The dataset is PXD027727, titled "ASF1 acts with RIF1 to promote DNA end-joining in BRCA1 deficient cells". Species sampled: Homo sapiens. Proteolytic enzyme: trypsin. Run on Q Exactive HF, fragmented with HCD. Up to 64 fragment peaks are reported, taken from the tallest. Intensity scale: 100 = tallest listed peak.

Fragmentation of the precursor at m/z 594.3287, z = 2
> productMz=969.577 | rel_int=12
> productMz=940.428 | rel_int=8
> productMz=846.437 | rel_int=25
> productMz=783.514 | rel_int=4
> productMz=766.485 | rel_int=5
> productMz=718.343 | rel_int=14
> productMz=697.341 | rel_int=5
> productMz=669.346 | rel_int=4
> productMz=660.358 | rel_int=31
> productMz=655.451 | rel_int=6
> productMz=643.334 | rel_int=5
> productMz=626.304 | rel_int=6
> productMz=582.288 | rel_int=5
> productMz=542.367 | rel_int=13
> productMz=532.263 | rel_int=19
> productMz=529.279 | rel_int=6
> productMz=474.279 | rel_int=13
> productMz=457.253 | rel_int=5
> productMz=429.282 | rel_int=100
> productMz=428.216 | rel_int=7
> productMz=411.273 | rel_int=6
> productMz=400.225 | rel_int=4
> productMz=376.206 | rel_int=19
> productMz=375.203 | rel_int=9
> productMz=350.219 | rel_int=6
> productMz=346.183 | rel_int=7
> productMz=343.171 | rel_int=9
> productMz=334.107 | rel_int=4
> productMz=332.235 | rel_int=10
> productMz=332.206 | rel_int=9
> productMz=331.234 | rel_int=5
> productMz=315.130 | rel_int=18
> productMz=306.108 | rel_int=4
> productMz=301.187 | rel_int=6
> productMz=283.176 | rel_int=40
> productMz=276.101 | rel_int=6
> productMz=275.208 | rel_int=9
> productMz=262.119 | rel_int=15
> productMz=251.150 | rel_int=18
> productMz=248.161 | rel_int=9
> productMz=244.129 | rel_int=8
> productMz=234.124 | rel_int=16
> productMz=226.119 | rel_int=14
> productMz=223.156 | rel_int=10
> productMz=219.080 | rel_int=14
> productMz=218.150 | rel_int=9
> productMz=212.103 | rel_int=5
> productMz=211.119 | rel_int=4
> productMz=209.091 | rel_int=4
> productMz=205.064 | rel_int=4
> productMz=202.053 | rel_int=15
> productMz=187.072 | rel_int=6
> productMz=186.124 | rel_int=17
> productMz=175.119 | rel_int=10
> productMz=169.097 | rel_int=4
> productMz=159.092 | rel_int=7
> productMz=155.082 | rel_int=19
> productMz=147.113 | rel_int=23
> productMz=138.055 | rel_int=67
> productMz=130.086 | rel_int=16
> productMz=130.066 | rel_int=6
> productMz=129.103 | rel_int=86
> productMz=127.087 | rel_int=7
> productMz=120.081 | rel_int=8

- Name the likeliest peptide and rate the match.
  AM[+15.9949]GEQLLPGKK - confident

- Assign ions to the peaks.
  129.10 y1-H2O; 130.09 y1-NH3; 147.11 y1; 155.08 b2-CH4SO; 212.10 b3-CH4SO; 219.08 b2; 275.21 y2; 276.10 b3; 283.18 int PGK; 315.13 int GEQ; 334.11 int M[+15.9949]GE; 411.27 y4-H2O; 428.22 int GEQL; 429.28 y4; 542.37 y5; 582.29 b6-CH4SO; 655.45 y6; 766.49 y7-NH3; 783.51 y7; 969.58 y9
Apparently also in the isolation window: ARDPWAQDTK (2+), giving 248.16 y2; 343.17 b3; 626.30 b5; 697.34 b6; 940.43 b8